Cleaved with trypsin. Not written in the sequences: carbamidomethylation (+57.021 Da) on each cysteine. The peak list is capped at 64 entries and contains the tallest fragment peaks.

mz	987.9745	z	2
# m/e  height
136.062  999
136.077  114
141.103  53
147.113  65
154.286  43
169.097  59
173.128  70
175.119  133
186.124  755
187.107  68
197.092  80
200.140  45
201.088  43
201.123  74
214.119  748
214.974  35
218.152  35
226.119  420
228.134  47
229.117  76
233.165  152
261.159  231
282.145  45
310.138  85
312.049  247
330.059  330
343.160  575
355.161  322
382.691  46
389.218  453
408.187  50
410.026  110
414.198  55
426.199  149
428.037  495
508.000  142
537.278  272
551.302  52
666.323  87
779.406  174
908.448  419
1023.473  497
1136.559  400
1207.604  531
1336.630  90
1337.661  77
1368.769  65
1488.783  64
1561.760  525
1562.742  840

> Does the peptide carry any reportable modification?
Nope.

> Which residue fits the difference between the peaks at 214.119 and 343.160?
Here the gap is 129.041, a match for glutamate (E) with its residue mass of 129.043.

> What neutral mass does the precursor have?
With 1.00728 as the proton mass, (m/z − 1.00728) × 2 = 1973.934 Da.

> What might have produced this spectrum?
  NVEAPQEAIDELETNFR	very strong

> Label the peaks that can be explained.
186.12 a2 | 214.12 b2 | 343.16 b3 | 1207.60 y10 | 1561.76 y13 | 1023.47 y8 | 226.12 internal-PQ | 908.45 y7 | 1136.56 y9 | 355.16 internal-PQE | 537.28 y4 | 779.41 y6 | 426.20 internal-EAPQ | 175.12 y1 | 1336.63 y11 | 666.32 y5 | 197.09 b2-NH3 | 229.12 internal-VE | 201.12 internal-VE-CO | 169.10 internal-AP | 414.20 b4 | 141.10 internal-AP-CO | 201.09 internal-EA

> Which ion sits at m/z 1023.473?
Identity of m/z 1023.473: y8 - the last 8 residues (DELETNFR), charge 1+.

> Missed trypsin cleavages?
No missed cleavages.

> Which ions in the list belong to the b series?
b2, b3 and b4.